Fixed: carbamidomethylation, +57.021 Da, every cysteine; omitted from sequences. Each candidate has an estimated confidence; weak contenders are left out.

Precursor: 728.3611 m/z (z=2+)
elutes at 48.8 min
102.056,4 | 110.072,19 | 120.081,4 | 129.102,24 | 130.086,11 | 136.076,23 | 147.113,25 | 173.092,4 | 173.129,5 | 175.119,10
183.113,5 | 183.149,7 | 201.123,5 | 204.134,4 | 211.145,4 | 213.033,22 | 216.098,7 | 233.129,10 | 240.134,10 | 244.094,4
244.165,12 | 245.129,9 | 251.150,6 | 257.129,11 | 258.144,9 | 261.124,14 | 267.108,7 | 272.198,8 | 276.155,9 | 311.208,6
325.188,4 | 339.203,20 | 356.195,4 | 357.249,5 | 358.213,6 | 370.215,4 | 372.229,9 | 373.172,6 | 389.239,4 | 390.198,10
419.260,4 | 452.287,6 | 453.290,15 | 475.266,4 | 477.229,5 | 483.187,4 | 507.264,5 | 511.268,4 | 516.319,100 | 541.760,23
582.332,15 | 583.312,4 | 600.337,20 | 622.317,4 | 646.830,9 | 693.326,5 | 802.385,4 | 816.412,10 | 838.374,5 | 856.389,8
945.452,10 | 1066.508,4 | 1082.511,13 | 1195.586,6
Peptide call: YPIHESEPLNEK 0.99
PTMs: none
Chemical formula: C65H98N16O22
Precursor error: +2.4 ppm
Matched intensity: 54%
Bonds covered: 10 of 11
Taxon: Caenorhabditis elegans
Order not shown by the fragments: S6-E7
Assignments:
147.113  y1
129.102  y1-H2O
541.760  y9++
136.076  imm. Y
600.337  y5
110.072  imm. H
582.332  y5-H2O
261.124  b2
1082.511  y9
130.086  y1-NH3
390.198  y3
233.129  a2
816.412  y7
945.452  y8
258.144  y2-H2O
276.155  y2
646.830  y11++
856.389  b7
216.098  int. NE-CO
267.108  int. HE
183.149  int. PI-CO
251.150  int. IH
373.172  y3-NH3
1195.586  y10
693.326  int. PIHESE
477.229  b8++
838.374  b7-H2O
244.094  int. NE
511.268  b4
102.056  imm. E
1066.508  b9
583.312  y5-NH3
483.187  int. HESE
325.188  int. PLN
356.195  b3-H2O
211.145  int. PI

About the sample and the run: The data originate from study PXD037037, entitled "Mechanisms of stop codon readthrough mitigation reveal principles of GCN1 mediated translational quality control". Species in the dataset: Caenorhabditis elegans and Homo sapiens. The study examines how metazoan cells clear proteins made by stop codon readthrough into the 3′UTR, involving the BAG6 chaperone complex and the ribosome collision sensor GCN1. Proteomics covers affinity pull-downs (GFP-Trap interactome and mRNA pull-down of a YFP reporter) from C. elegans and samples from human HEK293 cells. enzyme=trypsin. The fragmentation method was HCD, and the measurements were made on Q Exactive HF.